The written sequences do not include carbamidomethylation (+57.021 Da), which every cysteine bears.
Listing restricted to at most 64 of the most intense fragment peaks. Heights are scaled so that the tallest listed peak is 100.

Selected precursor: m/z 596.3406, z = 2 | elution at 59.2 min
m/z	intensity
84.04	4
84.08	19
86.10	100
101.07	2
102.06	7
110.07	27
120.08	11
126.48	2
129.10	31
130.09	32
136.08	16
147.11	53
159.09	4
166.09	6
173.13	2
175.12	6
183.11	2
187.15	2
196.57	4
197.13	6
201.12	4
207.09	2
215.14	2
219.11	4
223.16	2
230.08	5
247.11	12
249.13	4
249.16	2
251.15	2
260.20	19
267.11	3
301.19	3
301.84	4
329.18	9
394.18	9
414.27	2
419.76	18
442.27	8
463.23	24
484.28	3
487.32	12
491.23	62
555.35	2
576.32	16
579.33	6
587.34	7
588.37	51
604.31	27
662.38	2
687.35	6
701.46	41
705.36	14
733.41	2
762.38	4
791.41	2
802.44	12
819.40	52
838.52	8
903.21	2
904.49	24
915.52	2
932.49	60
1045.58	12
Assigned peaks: y1 +K = 147.11, y2 +I = 260.20, y5 +GGL = 487.32, y6 +T = 588.37, y7 +I = 701.46, y8 +H = 838.52, y8(2+) = 419.76, y9(2+) +E = 484.28, b4 = 491.23, b5 +I = 604.31, b6 +T = 705.36, b7 +G = 762.38, b8 +G = 819.40, b9 +L = 932.49, b10 +I = 1045.58, y1-H2O = 129.10, y1-NH3 = 130.09, b6-H2O = 687.35, a1 = 84.04, a2 = 197.13, a4 = 463.23, a5 = 576.32, a9 = 904.49, p-H2O(2+) = 587.34, internal IT-CO = 187.15, internal IT = 215.14, internal HI-CO = 223.16, internal HI = 251.15, internal EH = 267.11, internal ITGG = 329.18, imm. K-NH3 = 84.08, imm. L/I = 86.10, imm. Q = 101.07, imm. E = 102.06, imm. H = 110.07
Rank 1: [Gln->pyro-Glu]-QLEHITGGLIK (prob. 99%)
Monoisotopic mass: 1190.6659 Da
Precursor error: +0.6 ppm
Bonds covered: 9 of 10
From protein: Isopenicillin N synthase-like Fe(2+) 2OG dioxygenase domain-containing protein (SMACR_02016, A0A8S9A2S8)
Location: 278-288
Taxon: Sordaria macrospora
Neutral mass: 1190.667 Da
Residues whose order the peaks leave open: Q1-L2

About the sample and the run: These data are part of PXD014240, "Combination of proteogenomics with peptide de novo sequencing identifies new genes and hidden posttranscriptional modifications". This sample is of Sordaria macrospora origin. Sample details: strain: R19027 (wild type); genotype: wild type; genome: PRJNA391581; material: mycelium; time: 7 days; medium: BMM liquid medium; method: trypsin digestion, pH 8. Proteins were proteolysed with trypsin.